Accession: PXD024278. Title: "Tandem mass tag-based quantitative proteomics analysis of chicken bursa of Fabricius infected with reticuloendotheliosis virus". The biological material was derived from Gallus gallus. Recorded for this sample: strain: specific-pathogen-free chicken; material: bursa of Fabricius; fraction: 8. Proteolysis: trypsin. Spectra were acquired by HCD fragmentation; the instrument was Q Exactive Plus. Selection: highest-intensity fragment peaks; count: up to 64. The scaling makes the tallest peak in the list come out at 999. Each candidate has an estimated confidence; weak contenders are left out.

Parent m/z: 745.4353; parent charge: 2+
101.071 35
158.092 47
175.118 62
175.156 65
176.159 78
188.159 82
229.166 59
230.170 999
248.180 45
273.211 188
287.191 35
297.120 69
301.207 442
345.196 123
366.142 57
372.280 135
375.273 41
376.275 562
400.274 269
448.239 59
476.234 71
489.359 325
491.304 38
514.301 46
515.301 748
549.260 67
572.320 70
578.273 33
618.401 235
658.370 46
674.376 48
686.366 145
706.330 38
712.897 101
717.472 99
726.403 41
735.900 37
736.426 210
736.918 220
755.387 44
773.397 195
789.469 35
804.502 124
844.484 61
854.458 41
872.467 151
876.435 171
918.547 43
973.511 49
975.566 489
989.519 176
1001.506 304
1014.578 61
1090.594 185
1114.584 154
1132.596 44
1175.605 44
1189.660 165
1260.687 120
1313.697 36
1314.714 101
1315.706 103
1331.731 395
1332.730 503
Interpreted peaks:
- 376.275: y1
- 489.359: y2
- 618.401: y3
- 717.472: y4
- 804.502: y5
- 918.547: y6
- 975.566: y7
- 1090.594: y8
- 1189.660: y9
- 301.207: b1
- 400.274: b2
- 515.301: b3
- 572.320: b4
- 686.366: b5
- 773.397: b6
- 872.467: b7
- 1001.506: b8
- 1114.584: b9
- 755.387: b6-H2O
- 854.458: b7-H2O
- 273.211: a1
- 372.280: a2
- 658.370: a5
- 973.511: a8
- 736.426: prec-H2O(2+)
- 736.918: prec-NH3(2+)
- 230.170: whole tag
Candidate: (tmt)-AVDGNSVELK(tmt)
Confidence: near certain, 99%
Mods: a TMT 6/10/11-plex tag on the N-terminus and a TMT 6/10/11-plex tag on K10
Error: +0.5 ppm
Explained intensity: 67%
Bond coverage: 9 of 9
Taxon: Gallus gallus
Peptide ends: one end was not made by the enzyme